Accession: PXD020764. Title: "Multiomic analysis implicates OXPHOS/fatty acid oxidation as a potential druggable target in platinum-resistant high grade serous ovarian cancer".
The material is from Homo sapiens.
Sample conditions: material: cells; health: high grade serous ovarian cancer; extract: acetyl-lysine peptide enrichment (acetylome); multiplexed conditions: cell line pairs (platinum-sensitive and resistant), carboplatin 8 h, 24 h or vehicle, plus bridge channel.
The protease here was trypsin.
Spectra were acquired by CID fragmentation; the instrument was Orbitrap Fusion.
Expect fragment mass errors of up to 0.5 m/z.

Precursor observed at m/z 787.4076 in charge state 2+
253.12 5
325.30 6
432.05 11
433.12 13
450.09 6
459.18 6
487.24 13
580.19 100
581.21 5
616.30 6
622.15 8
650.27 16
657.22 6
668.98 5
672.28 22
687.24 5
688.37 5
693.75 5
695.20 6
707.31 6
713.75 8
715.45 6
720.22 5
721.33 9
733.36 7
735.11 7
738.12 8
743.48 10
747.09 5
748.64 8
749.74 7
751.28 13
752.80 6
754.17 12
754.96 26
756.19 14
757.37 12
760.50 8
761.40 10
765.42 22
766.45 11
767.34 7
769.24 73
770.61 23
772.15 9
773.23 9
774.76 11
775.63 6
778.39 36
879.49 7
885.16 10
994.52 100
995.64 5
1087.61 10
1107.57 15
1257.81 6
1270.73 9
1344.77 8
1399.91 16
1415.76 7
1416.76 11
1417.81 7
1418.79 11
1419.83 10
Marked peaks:
ion	m/z
y4	580.19
y5 +D	695.20
y8 +YQT	1087.61
b2 +[TMT6plex]-SK[Acetyl]	487.24
b3 +Y	650.27
b5 +QT	879.49
b6 +D	994.52
b7 +L	1107.57
b8 +Y	1270.73
y3-NH3	450.09
b4-H2O	760.50
b4-NH3	761.40
a2	459.18
a3	622.15
y4 13C	581.21
b6 13C	995.64
Candidate: [TMT6plex]-SK[Acetyl]YQTDLYER - confident, 99%
Formula: C67[13C]4H109N16[15N]O23
Share of listed intensity explained: 37%
Cleavages seen: 6 of 9
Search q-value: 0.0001
Measured neutral mass: 1572.801 Da